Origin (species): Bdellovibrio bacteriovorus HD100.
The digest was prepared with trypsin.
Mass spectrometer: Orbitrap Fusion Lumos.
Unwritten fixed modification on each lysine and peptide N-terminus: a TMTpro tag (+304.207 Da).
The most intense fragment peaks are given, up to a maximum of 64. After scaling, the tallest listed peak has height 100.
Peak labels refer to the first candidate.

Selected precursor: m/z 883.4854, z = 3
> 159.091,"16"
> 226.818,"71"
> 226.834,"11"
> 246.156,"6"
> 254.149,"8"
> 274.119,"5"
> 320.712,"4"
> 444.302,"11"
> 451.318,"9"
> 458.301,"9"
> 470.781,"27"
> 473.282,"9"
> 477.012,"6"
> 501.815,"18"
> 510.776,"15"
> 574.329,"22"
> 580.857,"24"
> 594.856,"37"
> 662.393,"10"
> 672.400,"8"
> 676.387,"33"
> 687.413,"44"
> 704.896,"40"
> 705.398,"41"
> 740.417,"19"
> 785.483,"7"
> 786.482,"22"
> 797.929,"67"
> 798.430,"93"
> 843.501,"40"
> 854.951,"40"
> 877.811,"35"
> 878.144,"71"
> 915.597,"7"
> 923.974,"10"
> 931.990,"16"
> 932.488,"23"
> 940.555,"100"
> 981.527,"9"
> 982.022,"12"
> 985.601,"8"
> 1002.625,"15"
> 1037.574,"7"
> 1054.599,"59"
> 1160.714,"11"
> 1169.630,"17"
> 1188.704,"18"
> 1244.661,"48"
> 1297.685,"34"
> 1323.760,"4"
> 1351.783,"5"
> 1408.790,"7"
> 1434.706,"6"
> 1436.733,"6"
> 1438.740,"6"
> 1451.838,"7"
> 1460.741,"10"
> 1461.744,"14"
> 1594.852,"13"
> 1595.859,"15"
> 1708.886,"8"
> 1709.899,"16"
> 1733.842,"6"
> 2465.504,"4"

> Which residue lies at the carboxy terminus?
R, that is, arginine.

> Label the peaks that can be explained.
[(940.555, "y9"), (798.430, "b11^2+ 13C"), (878.144, "precursor-NH3^3+ 13C"), (797.929, "b11^2+"), (1054.599, "y10"), (687.413, "y6"), (705.398, "b9^2+ 13C"), (854.951, "b12^2+"), (704.896, "b9^2+"), (843.501, "y8"), (594.856, "b7^2+"), (877.811, "precursor-NH3^3+"), (1297.685, "y13"), (676.387, "b8^2+"), (470.781, "y9^2+"), (932.488, "b14^2+ 13C"), (574.329, "y5"), (786.482, "y7"), (740.417, "b10^2+"), (501.815, "b6^2+"), (1188.704, "b7"), (1169.630, "y11"), (159.091, "imm(W)"), (931.990, "b14^2+"), (1709.899, "b12 13C"), (1595.859, "b11 13C"), (1002.625, "b6"), (1461.744, "y14 13C"), (1594.852, "b11"), (982.022, "b15^2+ 13C"), (1160.714, "a7"), (1460.741, "y14"), (923.974, "y17^2+"), (473.282, "y4"), (458.301, "b5^2+"), (981.527, "b15^2+"), (985.601, "b6-NH3"), (1708.886, "b12"), (672.400, "b3-NH3"), (254.149, "internal PGV"), (785.483, "b4-NH3"), (915.597, "b5"), (1037.574, "y10-NH3"), (1408.790, "b9"), (246.156, "y2"), (274.119, "internal SW")]

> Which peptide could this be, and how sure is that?
VREILSWYGADNPGVLTNLAR
Match confidence: 0.99

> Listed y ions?
y2, y4, y5, y6, y7, y8, y9, y10, y11, y13, y14 and y17.